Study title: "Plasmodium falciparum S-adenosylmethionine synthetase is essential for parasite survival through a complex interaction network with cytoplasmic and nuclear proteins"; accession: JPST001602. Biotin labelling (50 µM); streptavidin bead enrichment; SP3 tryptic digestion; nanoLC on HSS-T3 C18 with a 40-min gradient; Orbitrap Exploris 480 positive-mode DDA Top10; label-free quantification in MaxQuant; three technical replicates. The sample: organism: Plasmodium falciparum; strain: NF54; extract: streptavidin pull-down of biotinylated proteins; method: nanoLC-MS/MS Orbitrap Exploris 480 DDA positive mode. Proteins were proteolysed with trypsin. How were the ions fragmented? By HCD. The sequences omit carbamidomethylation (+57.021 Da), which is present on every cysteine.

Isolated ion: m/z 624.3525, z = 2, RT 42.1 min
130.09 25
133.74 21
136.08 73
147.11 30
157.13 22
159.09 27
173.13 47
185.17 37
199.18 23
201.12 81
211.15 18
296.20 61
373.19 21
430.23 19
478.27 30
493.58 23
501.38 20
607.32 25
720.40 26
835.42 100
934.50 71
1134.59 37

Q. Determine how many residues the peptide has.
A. 11 residues.

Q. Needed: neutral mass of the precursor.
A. 1246.690 Da, found by subtracting 1.00728 from the m/z and multiplying the difference by 2.

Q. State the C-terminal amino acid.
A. Lysine, K.

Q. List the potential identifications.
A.
#1 LSLVDIESMIK, almost certain, 99%

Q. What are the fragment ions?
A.
| m/z | ion |
|---|---|
| 130.09 | y1-NH3 |
| 147.11 | y1 |
| 173.13 | a2 |
| 201.12 | b2 |
| 296.20 | b3-H2O |
| 478.27 | y4 |
| 607.32 | y5 |
| 720.40 | y6 |
| 835.42 | y7 |
| 934.50 | y8 |
| 1134.59 | y10 |